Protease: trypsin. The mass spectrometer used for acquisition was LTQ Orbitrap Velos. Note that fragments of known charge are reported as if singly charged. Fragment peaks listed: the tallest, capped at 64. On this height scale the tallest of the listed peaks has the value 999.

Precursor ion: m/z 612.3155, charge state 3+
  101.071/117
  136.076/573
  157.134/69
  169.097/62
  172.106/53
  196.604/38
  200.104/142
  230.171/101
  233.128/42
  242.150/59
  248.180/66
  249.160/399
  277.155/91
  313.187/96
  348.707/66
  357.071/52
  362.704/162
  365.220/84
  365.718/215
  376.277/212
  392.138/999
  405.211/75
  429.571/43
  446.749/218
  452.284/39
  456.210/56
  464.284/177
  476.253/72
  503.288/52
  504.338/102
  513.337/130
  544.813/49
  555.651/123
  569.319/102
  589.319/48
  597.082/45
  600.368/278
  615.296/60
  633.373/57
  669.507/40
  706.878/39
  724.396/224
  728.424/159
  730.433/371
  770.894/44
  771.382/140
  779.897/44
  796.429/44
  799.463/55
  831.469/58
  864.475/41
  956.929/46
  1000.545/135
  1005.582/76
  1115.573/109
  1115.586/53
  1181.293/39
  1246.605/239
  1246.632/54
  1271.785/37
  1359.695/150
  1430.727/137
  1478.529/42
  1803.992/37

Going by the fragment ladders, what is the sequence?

With a charge of 3+, the precursor at m/z 612.3155 amounts to 1833.925 Da as a neutral molecule.

Reading the y ions from the C-terminus, with water plus a proton (19.018) as the start:
y1 376.277: +357.259 = K(+229.16)
y2 513.337: +137.060 = H
y3 600.368: +87.031 = S
y4 728.424: +128.056 = Q
y5 799.463: +71.039 = A
y7 1000.545: +201.082 = tentatively N + S, order unknown
y8 1115.573: +115.028 = D
y9 1246.605: +131.032 = M
y10 1359.695: +113.090 = L/I
y11 1430.727: +71.032 = A
Final y -> MH+: 404.20 = a gap (residues unknown)

From a start of one proton (1.007), the b ions read from the N-terminal end:
b2 277.155: +276.148 = tentatively L/I + Y, order unknown
b3 405.211: +128.056 = Q
b4 476.253: +71.042 = A

What the steps support is [276.148 Da]QALMD[201.082 Da]AQSHK[TMT6plex]; they leave the rest open. Leu and Ile weigh the same, so both are written L.

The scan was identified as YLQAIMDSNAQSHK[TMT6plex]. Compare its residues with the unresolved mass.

- YL: calculated 276.147, observed 276.148
- SN: calculated 201.075, observed 201.082
Calculated mass 1833.925 Da; observed 1833.925 Da.

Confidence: 0.99
Annotated peaks: 101.071 is imm. Q, 136.076 is imm. Y, 230.171 is cleaved tag, 249.160 is a2, 277.155 is b2, 313.187 is int(LQA), 376.277 is y1, 405.211 is b3, 476.253 is b4, 513.337 is y2, 600.368 is y3, 615.296 is y9-NH3²⁺, 728.424 is y4, 770.894 is y12-H2O²⁺, 771.382 is y12-NH3²⁺, 779.897 is y12²⁺, 799.463 is y5, 1000.545 is y7, 1115.573 is y8, 1246.605 is y9, 1359.695 is y10, 1430.727 is y11